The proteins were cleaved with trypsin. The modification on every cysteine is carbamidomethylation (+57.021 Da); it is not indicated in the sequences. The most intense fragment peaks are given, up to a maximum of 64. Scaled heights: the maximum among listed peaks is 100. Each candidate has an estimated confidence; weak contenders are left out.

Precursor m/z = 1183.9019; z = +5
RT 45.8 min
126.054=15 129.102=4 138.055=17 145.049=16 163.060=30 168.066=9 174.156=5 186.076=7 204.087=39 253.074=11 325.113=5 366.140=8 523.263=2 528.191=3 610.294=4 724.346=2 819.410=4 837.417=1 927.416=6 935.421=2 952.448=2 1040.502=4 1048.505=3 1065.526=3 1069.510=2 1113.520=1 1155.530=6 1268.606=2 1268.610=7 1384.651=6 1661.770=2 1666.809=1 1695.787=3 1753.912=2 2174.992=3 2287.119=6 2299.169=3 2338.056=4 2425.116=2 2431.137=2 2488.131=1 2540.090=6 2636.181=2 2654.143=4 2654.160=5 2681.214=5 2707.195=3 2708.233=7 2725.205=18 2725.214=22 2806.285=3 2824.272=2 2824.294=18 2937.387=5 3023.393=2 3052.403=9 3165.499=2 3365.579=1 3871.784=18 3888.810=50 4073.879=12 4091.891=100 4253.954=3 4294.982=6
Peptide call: GPSQAQHISYSLDGGYTFQHYSDNAVLDIN[Glycan:HexNAc2Hex10]SSNFR, strong
Formula: C246H372N50O118; Share of listed intensity explained: 62%; Bonds covered: 16 of 34; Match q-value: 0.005
Labelled peaks: HexNAc fragment oxonium (138.055) | HexNAc-2H2O oxonium (168.066) | HexNAc-H2O oxonium (186.076) | HexNAc oxonium (204.087) | HexHexNAc oxonium (366.140) | y4 (523.263) | Hex2HexNAc oxonium (528.191) | y5 (610.294) | y6 (724.346) | b8 (819.410) | y7 (837.417) | y8-NH3 (935.421) | y8 (952.448) | y9-NH3 (1048.505) | y9 (1065.526) | b10 (1069.510) | Y4 4+ (1155.530) | b13 (1384.651) | b16 (1661.770) | b20 (2174.992) | b21 (2338.056) | b22 (2425.116) | y21-NH3 (2431.137) | y22-NH3 (2488.131) | b23 (2540.090) | b24-H2O (2636.181) | b24 (2654.160) | b25-H2O (2707.195) | b25 (2725.205) | b26-H2O (2806.285) | b26 (2824.272) | b27 (2937.387) | b28 (3052.403) | b29 (3165.499) | Y0 (3888.810) | Y1 (4091.891) | Y2 (4294.982)